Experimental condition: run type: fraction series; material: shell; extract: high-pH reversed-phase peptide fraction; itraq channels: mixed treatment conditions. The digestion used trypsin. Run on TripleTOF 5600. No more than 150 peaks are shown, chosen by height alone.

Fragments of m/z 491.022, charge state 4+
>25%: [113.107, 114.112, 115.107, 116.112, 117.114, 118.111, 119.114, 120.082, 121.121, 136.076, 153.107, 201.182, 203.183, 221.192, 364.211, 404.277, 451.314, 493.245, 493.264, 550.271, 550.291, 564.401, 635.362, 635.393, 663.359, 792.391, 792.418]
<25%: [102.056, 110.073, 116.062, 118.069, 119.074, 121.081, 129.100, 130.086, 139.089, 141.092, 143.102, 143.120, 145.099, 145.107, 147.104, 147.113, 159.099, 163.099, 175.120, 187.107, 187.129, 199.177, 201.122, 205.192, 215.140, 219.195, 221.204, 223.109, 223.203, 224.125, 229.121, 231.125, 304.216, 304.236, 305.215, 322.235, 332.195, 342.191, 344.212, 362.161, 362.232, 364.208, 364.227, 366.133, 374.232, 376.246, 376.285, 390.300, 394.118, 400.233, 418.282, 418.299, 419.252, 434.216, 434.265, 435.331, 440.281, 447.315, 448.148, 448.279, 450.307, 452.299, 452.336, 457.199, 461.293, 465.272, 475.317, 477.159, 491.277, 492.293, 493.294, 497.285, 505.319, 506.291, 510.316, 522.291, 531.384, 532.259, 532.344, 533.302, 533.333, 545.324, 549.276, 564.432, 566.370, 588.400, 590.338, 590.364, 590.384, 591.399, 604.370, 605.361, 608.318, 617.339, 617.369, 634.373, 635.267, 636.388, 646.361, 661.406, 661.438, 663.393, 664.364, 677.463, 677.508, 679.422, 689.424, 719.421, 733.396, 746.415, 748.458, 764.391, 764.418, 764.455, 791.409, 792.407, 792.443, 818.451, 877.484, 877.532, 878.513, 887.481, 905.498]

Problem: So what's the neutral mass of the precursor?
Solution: 1960.059 Da, i.e. (m/z − 1.00728) × 4.

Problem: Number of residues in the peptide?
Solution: 12 residues long.

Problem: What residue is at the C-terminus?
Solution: Lysine, symbol K.

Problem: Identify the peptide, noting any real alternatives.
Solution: [+304.2054]-LDGVESYDVDLK[+304.2054] 0.99

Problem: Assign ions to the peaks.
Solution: immonium E at 102.056, reporter ion at 113.107, reporter ion at 114.112, reporter ion at 115.107, reporter ion at 116.112, reporter ion at 117.114, reporter ion at 118.111, reporter ion at 119.114, reporter ion at 121.121, immonium Y at 136.076, tag ion at 305.215, a1+ at 390.300, b1+ at 418.299, y1+ at 451.314, b2+ at 533.333, y2+ at 564.401, b3+ at 590.338, y3-H2O+ at 661.406, y3+ at 679.422, b4+ at 689.424, b5+ at 818.451, b6-H2O+ at 887.481, b6+ at 905.498

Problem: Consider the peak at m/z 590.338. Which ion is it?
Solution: m/z 590.338 = b3+; the first 3 residues (LDG), charge 1+.